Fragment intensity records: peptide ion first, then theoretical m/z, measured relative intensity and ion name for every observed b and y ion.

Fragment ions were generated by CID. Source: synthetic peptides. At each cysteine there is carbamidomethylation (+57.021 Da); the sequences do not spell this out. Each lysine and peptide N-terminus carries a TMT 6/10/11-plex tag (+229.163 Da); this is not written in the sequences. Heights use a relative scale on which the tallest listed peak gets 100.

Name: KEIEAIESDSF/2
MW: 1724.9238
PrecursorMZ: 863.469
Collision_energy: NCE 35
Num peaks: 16
515.321 26 b5^2
571.863 26 b6^2
584.220 2 y5
587.428 3 b1
636.384 51 b7^2
679.900 19 b8^2
697.304 2 y6
716.471 13 b2
737.414 100 b9^2
768.341 1 y7
780.930 43 b10^2
829.555 5 b3
958.597 9 b4
1029.635 10 b5
1142.719 14 b6
1271.761 6 b7

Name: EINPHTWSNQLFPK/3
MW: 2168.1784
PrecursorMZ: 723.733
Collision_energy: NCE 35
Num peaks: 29
359.213 3 b1
376.276 18 y1
410.729 5 b5^2
461.253 24 b6^2
472.297 10 b2
473.328 100 y2
531.811 7 y7^2
554.293 8 b7^2
586.340 25 b3
597.809 10 b8^2
620.397 61 y3
654.830 22 b9^2
675.374 2 y9^2
683.393 4 b4
733.481 22 y4
743.904 3 y10^2
775.402 64 b11^2
792.430 7 y11^2
820.451 21 b5
849.452 96 y12^2
861.540 9 y5
897.462 2 b13^2
905.994 1 y13^2
921.499 11 b6
975.582 10 y6
1062.615 13 y7
1107.578 3 b7
1248.694 6 y8
1349.741 2 y9

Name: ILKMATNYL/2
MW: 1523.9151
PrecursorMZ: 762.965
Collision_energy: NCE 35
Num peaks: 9
343.254 7 b1
472.822 21 b4^2
508.341 21 b5^2
558.864 21 b6^2
615.886 71 b7^2
697.418 100 b8^2
1015.674 7 b5
1069.591 7 y7
1182.675 14 y8

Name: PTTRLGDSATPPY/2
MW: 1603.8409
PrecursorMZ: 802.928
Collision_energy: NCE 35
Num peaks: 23
279.134 25 y2
376.187 91 y3
428.271 2 b2
477.234 4 y4
485.780 45 b7^2
529.318 7 b3
564.814 2 b9^2
589.296 2 y11^2
615.338 27 b10^2
635.304 4 y6
639.820 2 y12^2
663.864 13 b11^2
685.419 6 b4
712.391 12 b12^2
750.330 15 y7
855.525 3 b6
970.552 32 b7
1057.584 2 b8
1076.537 4 y10
1128.621 10 b9
1177.585 2 y11
1229.669 100 b10
1278.632 1 y12

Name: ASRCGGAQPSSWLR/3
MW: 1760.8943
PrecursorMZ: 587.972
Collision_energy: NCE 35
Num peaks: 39
175.119 9 y1
272.674 13 b3^2
288.203 4 y2
301.207 5 b1
352.689 5 b4^2
373.203 8 y6^2
381.200 3 b5^2
388.239 5 b2
409.711 5 b6^2
437.233 15 y7^2
445.229 11 b7^2
472.751 1 y8^2
474.282 8 y3
501.262 5 y9^2
509.259 49 b8^2
529.773 40 y10^2
544.340 17 b3
557.785 26 b9^2
561.314 18 y4
601.301 19 b10^2
609.788 2 y11^2
644.817 73 b11^2
648.346 16 y5
687.838 8 y12^2
704.371 3 b4
731.354 28 y13^2
737.857 45 b12^2
745.399 100 y6
761.393 2 b5
794.399 66 b13^2
818.414 6 b6
873.458 13 y7
889.451 4 b7
944.495 3 y8
1001.516 6 y9
1017.510 13 b8
1058.538 5 y10
1218.568 4 y11
1288.627 2 b11